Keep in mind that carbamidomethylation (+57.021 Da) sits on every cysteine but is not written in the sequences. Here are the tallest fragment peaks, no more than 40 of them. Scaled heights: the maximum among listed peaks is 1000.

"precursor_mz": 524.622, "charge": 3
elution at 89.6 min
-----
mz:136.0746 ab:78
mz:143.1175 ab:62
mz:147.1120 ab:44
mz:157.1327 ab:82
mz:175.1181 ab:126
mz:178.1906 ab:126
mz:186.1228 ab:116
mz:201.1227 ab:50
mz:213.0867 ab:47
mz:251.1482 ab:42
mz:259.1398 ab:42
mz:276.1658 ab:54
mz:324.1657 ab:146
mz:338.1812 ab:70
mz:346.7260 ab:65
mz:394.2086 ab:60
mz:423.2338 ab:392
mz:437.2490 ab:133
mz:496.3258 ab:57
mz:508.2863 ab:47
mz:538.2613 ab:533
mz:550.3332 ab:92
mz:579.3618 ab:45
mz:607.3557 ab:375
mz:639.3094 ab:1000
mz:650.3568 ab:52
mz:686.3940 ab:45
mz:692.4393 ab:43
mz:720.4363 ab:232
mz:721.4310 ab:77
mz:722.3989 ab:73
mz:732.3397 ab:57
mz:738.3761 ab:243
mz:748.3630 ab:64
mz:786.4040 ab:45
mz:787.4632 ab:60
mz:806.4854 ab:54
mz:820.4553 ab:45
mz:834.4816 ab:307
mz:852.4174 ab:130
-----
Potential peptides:
#1 VSHLLGINVTDFTR: 0.99
PTMs: none | Molecular formula: C70H114N20O21 | Share of listed intensity explained: 76% | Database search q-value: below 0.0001 | Source protein: Myosin-9 (MYH9, P35579) | Residues: 374-387 | Precursor neutral mass: 1570.844 Da
Labelled peaks: 175.1181 y1; 201.1227 internal VT; 251.1482 internal HL; 259.1398 y2-NH3; 276.1658 y2; 324.1657 b3; 338.1812 internal SHL; 423.2338 y3; 437.2490 b4; 538.2613 y4; 550.3332 b5; 579.3618 a6; 607.3557 b6; 639.3094 y5; 692.4393 a7; 720.4363 b7; 738.3761 y6; 806.4854 a8; 834.4816 b8; 852.4174 y7

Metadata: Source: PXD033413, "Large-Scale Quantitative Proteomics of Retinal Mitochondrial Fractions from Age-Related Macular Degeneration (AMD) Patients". Organism of origin: Homo sapiens. Sample conditions: material: retinal pigment epithelium, organelle-enriched fraction; clinical group: early AMD (Minnesota Grading System stage 2). The protease used was trypsin. The mass spectrometer was Orbitrap Fusion Lumos.